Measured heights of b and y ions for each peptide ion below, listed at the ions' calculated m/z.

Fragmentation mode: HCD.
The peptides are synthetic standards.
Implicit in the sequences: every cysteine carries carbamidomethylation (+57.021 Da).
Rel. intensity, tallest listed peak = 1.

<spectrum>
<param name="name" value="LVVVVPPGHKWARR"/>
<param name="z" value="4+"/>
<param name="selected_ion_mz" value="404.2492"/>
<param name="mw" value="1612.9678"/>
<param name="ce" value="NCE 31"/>
<mz>175.119 213.160 294.672 312.228 336.526 368.877 404.913 411.297 427.249 455.760 504.286 552.812 602.346 651.881 1007.565</mz>
<int>0.29 0.15 0.02 0.05 0.06 0.28 0.02 0.02 0.02 0.06 0.56 1.00 0.41 0.16 0.03</int>
<ion>"y1" "b2" "y4^2+" "b3" "y8^3+" "y9^3+" "b11^3+" "b4" "y6^2+" "y7^2+" "y8^2+" "y9^2+" "y10^2+" "y11^2+" "y8"</ion>
</spectrum>

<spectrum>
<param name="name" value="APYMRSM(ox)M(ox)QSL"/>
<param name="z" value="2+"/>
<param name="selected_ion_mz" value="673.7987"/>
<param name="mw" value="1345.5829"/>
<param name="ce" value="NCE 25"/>
<mz>132.102 169.097 219.134 332.160 463.201 500.706 564.735 589.754 608.251 619.302 638.280 853.370 884.396 1000.405 1015.437 1128.464 1178.500</mz>
<int>0.08 0.31 0.29 0.17 0.07 0.11 0.84 0.11 0.92 0.20 1.00 0.19 0.24 0.22 0.26 0.17 0.35</int>
<ion>"y1" "b2" "y2" "b3" "b4" "b8^2+" "b9^2+" "y9^2+" "b10^2+" "b5" "y10^2+" "b7" "y7" "b8" "y8" "b9" "y9"</ion>
</spectrum>

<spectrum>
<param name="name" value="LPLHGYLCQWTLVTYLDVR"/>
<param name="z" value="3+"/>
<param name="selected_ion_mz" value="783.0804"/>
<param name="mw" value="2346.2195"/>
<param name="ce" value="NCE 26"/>
<mz>175.119 274.187 634.816 665.362 685.340 741.882 766.409 791.416 865.478 978.562 1079.609 1082.545 1268.625</mz>
<int>0.21 0.36 0.29 0.36 0.36 0.14 1.00 0.07 0.93 0.43 0.36 0.21 0.14</int>
<ion>"y1" "y2" "b10^2+" "y5" "b11^2+" "b12^2+" "y6" "b13^2+" "y7" "y8" "y9" "b9" "b10"</ion>
</spectrum>

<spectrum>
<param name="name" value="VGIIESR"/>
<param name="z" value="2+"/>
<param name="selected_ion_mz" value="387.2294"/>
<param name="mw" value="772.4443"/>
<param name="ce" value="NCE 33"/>
<mz>157.097 175.119 262.151 270.181 309.184 391.194 504.278 617.362 674.383</mz>
<int>0.10 0.61 0.41 0.04 0.02 0.34 0.69 0.21 1.00</int>
<ion>"b2" "y1" "y2" "b3" "y5^2+" "y3" "y4" "y5" "y6"</ion>
</spectrum>

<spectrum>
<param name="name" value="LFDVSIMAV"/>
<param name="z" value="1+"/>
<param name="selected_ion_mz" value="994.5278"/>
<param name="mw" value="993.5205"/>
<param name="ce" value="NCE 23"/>
<mz>376.187 475.255 562.287 675.371 806.412 877.449</mz>
<int>0.18 0.33 0.34 0.66 0.62 1.00</int>
<ion>"b3" "b4" "b5" "b6" "b7" "b8"</ion>
</spectrum>

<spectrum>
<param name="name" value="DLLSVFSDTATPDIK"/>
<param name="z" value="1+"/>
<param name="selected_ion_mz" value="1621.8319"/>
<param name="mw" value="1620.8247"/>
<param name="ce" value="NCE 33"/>
<mz>147.113 229.118 260.197 342.202 375.224 429.234 472.277 528.303 573.324 644.361 675.371 745.409 860.436 877.430 947.468 978.478 1094.536 1150.563 1280.637</mz>
<int>0.05 0.29 0.40 0.25 0.07 0.23 1.00 0.14 0.33 0.14 0.11 0.28 0.08 0.05 0.14 0.09 0.16 0.06 0.05</int>
<ion>"y1" "b2" "y2" "b3" "y3" "b4" "y4" "b5" "y5" "y6" "b6" "y7" "y8" "b8" "y9" "b9" "y10" "b11" "y12"</ion>
</spectrum>

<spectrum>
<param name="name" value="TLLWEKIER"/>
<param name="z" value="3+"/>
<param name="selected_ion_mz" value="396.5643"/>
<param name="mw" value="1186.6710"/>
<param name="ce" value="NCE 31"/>
<mz>175.119 215.139 273.174 304.162 337.695 417.246 430.735 487.277 543.819 545.341 674.383 860.462 973.547</mz>
<int>0.18 0.15 0.06 0.11 0.02 0.26 0.41 0.27 0.04 0.48 1.00 0.38 0.02</int>
<ion>"y1" "b2" "y4^2+" "y2" "y5^2+" "y3" "y6^2+" "y7^2+" "y8^2+" "y4" "y5" "y6" "y7"</ion>
</spectrum>

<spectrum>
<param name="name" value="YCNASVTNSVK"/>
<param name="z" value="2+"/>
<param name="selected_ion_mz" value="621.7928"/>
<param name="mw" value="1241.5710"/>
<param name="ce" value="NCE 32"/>
<mz>147.113 246.181 324.101 333.213 438.144 447.256 509.181 540.261 548.304 647.372 695.282 734.404 805.441 919.484 1079.515</mz>
<int>0.08 0.04 0.54 0.08 0.13 0.11 0.07 0.10 0.32 0.22 0.01 0.58 0.39 1.00 0.14</int>
<ion>"y1" "y2" "b2" "y3" "b3" "y4" "b4" "y10^2+" "y5" "y6" "b6" "y7" "y8" "y9" "y10"</ion>
</spectrum>

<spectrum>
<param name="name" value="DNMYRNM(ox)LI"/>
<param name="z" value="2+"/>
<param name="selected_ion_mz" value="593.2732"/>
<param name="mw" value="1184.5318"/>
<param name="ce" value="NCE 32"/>
<mz>132.102 230.077 245.186 361.118 397.666 471.184 662.365 680.282 794.325 825.429 941.360 956.469 1054.444</mz>
<int>0.46 1.00 0.34 0.20 0.08 0.28 0.23 0.10 0.30 0.55 0.48 0.37 0.15</int>
<ion>"y1" "b2" "y2" "b3" "b6^2+" "b7^2+" "y5" "b5" "b6" "y6" "b7" "y7" "b8"</ion>
</spectrum>